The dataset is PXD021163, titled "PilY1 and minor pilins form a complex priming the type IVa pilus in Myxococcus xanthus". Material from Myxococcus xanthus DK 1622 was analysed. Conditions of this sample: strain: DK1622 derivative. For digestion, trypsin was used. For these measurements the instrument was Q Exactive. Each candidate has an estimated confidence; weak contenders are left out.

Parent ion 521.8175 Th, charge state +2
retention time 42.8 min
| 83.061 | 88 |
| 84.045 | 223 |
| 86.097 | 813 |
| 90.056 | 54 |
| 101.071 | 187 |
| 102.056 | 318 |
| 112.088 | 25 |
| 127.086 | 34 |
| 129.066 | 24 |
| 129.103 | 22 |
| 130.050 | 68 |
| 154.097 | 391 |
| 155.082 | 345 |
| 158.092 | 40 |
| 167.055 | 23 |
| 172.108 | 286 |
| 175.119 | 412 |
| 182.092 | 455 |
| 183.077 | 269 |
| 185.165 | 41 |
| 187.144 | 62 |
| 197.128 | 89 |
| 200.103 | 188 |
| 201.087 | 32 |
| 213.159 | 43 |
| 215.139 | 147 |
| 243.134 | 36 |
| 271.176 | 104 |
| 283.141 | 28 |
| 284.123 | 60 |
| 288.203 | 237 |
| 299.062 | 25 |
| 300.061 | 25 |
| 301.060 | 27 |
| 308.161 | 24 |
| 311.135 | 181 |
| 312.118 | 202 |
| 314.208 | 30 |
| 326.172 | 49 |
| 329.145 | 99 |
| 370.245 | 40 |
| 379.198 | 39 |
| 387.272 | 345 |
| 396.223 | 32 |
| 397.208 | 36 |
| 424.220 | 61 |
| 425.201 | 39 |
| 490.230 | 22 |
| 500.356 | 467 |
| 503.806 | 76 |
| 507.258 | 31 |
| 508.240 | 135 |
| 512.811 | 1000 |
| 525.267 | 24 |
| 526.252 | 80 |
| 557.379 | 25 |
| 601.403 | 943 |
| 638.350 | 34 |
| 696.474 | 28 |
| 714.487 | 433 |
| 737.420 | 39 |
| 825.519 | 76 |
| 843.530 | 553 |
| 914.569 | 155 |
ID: QAELTLVLR 0.99
Modifications: none
Molecular formula: C46H83N13O14
Calculated mass: 1041.6182 Da
Error: +2.1 ppm
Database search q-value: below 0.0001
Protein match: Efflux transporter, HAE1 family, outer membrane efflux protein (MXAN_5030, Q1D2D8)
Protein positions: 434-442
Protein's organism: Myxococcus xanthus
Interpreted peaks:
| 83.061 | 88 | none
| 84.045 | 223 | imm E-18
| 86.097 | 813 | imm L/I
| 90.056 | 54 | none
| 101.071 | 187 | a1
| 102.056 | 318 | imm E
| 112.088 | 25 | imm R-17
| 127.086 | 34 | none
| 129.066 | 24 | none
| 129.103 | 22 | none
| 130.050 | 68 | none
| 154.097 | 391 | none
| 155.082 | 345 | none
| 158.092 | 40 | y1-17
| 167.055 | 23 | none
| 172.108 | 286 | a2
| 175.119 | 412 | y1
| 182.092 | 455 | b2-18
| 183.077 | 269 | b2-17
| 185.165 | 41 | internal-LV-28
| 187.144 | 62 | internal-LT-28
| 197.128 | 89 | internal-LT-18
| 200.103 | 188 | b2
| 201.087 | 32 | internal-AE
| 213.159 | 43 | internal-LV
| 215.139 | 147 | internal-LT
| 243.134 | 36 | internal-EL
| 271.176 | 104 | y2-17
| 283.141 | 28 | none
| 284.123 | 60 | none
| 288.203 | 237 | y2
| 299.062 | 25 | none
| 300.061 | 25 | none
| 301.060 | 27 | none
| 308.161 | 24 | none
| 311.135 | 181 | b3-18
| 312.118 | 202 | b3-17
| 314.208 | 30 | internal-TLV
| 326.172 | 49 | none
| 329.145 | 99 | b3
| 370.245 | 40 | y3-17
| 379.198 | 39 | none
| 387.272 | 345 | y3
| 396.223 | 32 | none
| 397.208 | 36 | none
| 424.220 | 61 | b4-18
| 425.201 | 39 | b4-17
| 490.230 | 22 | none
| 500.356 | 467 | y4
| 503.806 | 76 | none
| 507.258 | 31 | none
| 508.240 | 135 | none
| 512.811 | 1000 | parent-18(2+)
| 525.267 | 24 | b5-18
| 526.252 | 80 | b5-17
| 557.379 | 25 | none
| 601.403 | 943 | y5
| 638.350 | 34 | b6-18
| 696.474 | 28 | y6-18
| 714.487 | 433 | y6
| 737.420 | 39 | b7-18
| 825.519 | 76 | y7-18
| 843.530 | 553 | y7
| 914.569 | 155 | y8